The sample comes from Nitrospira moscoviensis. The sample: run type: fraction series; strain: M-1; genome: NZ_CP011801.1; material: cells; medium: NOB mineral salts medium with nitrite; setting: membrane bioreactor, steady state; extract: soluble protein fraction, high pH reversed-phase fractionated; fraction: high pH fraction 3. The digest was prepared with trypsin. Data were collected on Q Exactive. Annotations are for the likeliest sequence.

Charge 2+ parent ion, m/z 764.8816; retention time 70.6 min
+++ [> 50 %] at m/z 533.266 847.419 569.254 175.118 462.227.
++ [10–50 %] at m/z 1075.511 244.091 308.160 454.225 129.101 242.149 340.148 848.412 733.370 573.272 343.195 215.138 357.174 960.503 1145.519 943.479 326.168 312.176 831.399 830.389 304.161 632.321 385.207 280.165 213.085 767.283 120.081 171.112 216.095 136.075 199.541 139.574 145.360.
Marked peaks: 175.118: y1, 304.161: y2, 462.227: y4, 533.266: y5, 847.419: y8, 960.503: y9, 213.085: b2, 326.168: b3, 454.225: b4, 569.254: b5, 830.389: y8-NH3, 943.479: y9-NH3, 308.160: b3-H2O, 171.112: int VA, 215.138: int TL, 216.095: int NT, 242.149: int LQ, 244.091: int QD, 343.195: int TLQ, 357.174: int LQD, 831.399: y8-NH3 iso1
Peptide matches:
#1 (pyro)-QTLQDLNTVAGTER (prob. 0.99)
Modified residues: cyclisation to pyroglutamate on the N-terminus | Elemental formula: C63H105N19O25 | Calculated monoisotopic mass: 1527.7529 Da | Share of listed intensity explained: 67% | Taxon: Nitrospira moscoviensis | Precursor neutral mass: 1527.749 Da | Stretches of unproven order: Q1-T2, N7-V9, G11-T12